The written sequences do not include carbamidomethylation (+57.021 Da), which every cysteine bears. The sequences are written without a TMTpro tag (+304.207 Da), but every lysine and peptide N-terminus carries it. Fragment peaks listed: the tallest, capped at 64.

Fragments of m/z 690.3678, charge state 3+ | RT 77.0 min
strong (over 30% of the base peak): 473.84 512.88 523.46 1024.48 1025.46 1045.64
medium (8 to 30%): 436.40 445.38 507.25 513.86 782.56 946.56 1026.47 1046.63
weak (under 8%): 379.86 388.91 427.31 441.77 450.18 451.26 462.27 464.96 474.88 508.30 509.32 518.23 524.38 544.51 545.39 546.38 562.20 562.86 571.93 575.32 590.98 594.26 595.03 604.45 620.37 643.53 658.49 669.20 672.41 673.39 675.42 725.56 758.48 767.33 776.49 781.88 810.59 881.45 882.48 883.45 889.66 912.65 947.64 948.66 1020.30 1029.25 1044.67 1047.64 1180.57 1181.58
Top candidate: AAVETLGVPCFLGGM(+15.99)AR
ID confidence: 99%
Lower-ranked matches: n/a
Backbone bonds with an ion: 10 of 16
Precursor neutral mass: 2068.082 Da
Residues whose order the peaks leave open: A1-V3, P9-C10, G14-R17
Assigned peaks: b7++ (473.84) | y9++ (512.88) | y9 (1024.48) | b8++ (523.46) | b8 (1045.64) | y9 isotope (1025.46) | b8 isotope (1046.63) | b6++ (445.38) | b7 (946.56) | y5 (507.25) | b7 isotope (947.64) | b6 (889.66) | b5 (776.49) | b5-H2O (758.48) | b4 (675.42) | y11 (1180.57) | y11++ (590.98) | y4 (450.18) | b13++ (810.59) | y6 (620.37) | y5 isotope (508.30) | y7 (767.33) | y11 isotope (1181.58) | b3 (546.38)

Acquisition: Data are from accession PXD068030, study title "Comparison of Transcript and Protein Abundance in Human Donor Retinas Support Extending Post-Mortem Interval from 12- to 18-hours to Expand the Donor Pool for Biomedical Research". The material is from Homo sapiens. Retina punches were lysed in SDS/TEAB by bead beating and sonication, then S-Trap trypsin digested and TMTpro 16-plex labelled. The mixture was split into 20 online high-pH fractions, then run on low-pH 140-min RP LC on an Orbitrap Eclipse with SPS-MS3. The sample: material: retina (macular punch inferior to fovea); mixed in multiplex: post-mortem interval 12 h and 18 h, 7 donors; fraction: high pH fraction 30% acetonitrile. Digest: trypsin. Fragment spectra were generated by CID and measured on Orbitrap Eclipse. Fragment m/z values are accurate only to about 0.5.